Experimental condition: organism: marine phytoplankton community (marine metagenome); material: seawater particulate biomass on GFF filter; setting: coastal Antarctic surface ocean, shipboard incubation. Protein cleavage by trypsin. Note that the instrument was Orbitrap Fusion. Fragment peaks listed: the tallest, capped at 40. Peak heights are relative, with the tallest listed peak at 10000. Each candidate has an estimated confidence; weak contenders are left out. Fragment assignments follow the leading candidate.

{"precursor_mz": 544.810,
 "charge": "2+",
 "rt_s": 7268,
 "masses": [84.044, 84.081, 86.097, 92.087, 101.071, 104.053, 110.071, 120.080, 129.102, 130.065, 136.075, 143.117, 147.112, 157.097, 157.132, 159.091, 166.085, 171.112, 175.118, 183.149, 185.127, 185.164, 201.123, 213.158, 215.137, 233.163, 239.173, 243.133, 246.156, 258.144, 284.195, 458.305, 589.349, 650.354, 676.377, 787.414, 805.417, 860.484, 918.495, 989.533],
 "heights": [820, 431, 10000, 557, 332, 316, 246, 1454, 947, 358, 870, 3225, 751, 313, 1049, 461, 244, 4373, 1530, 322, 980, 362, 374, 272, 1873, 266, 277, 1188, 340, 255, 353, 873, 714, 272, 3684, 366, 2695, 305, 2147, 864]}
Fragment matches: 175.118 y1 | 246.156 y2 | 458.305 y4 | 589.349 y5 | 676.377 y6 | 805.417 y7 | 918.495 y8 | 989.533 y9 | 171.112 b2 | 284.195 b3 | 787.414 y7-H2O | 143.117 a2 | 157.132 int(AL-CO) | 185.127 int(AL) | 185.164 int(VL-CO) | 213.158 int(VL) | 215.137 int(LE-CO) | 243.133 int(LE) | 84.044 imm. E-H2O | 86.097 imm. L/I | 104.053 imm. M
First choice: VALESMVLAR (prob. 99%)
Modifications: none; Calculated monoisotopic mass: 1087.6060 Da; Backbone bonds with an ion: 8 of 9; Precursor neutral mass: 1087.605 Da